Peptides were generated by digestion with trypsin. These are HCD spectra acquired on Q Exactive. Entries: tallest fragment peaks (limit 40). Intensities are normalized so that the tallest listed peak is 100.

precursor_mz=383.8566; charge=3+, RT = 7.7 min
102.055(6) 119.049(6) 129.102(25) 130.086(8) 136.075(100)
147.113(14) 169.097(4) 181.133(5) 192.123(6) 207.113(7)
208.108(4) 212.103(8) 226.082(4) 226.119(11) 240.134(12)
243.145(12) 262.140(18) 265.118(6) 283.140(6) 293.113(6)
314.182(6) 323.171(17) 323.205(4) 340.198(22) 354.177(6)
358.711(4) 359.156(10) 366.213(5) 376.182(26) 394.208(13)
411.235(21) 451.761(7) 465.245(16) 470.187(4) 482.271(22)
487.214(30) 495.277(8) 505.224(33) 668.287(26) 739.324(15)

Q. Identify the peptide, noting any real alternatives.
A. KNPAAYENDK
Assignment confidence: 99%

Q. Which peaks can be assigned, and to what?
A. y1 +K (147.113), y2 +D (262.140), y3 +N (376.182), y4 +E (505.224), y5 +Y (668.287), y6 +A (739.324), b2 +KN (243.145), b3 +P (340.198), b4 +A (411.235), b5 +A (482.271), b6(2+) +Y (323.171), y1-H2O (129.102), y1-NH3 (130.086), y3-NH3 (359.156), y4-H2O (487.214), b2-NH3 (226.119), b4-NH3 (394.208), b5-NH3 (465.245), internal-PA (169.097), internal-NP (212.103), internal-PAA (240.134), internal-YE-CO (265.118), internal-NPA (283.140), internal-YE (293.113), internal-NPAA (354.177), imm. E (102.055), imm. Y (136.075)

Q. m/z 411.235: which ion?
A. The peak at m/z 411.235 is b4: the first 4 residues (KNPA), charge 1+.

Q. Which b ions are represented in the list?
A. b2, b3, b4, b5 and b6.